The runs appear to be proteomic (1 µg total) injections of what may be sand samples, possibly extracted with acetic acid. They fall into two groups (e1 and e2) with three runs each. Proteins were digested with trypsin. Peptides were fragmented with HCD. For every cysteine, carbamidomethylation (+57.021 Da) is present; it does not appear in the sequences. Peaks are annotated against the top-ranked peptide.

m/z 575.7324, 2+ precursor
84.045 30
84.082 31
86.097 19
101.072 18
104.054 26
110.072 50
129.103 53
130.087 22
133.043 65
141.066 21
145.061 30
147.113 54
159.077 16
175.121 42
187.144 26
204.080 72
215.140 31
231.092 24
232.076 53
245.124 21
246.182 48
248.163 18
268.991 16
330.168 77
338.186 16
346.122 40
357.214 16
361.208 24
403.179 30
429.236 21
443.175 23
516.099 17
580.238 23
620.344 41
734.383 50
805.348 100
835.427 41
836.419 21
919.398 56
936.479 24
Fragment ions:
84.045: immonium Q-NH3
101.072: immonium Q
104.054: immonium M
133.043: a1
175.121: y1
204.080: a2
232.076: b2
346.122: b3
403.179: y6++
443.175: b4
580.238: y4
805.348: y6
919.398: y7
Likeliest peptide: CANPQCMNR
Conf.: 0.99
Not ruled out: -
Modified residues: only the fixed ones; Calculated mass: 1149.4478 Da; Precursor mass error: +2.2 ppm; Cleavages seen: 5 of 8; Observed mass: 1149.450 Da; Residues the ladder does not order: C1-A2, C6-N8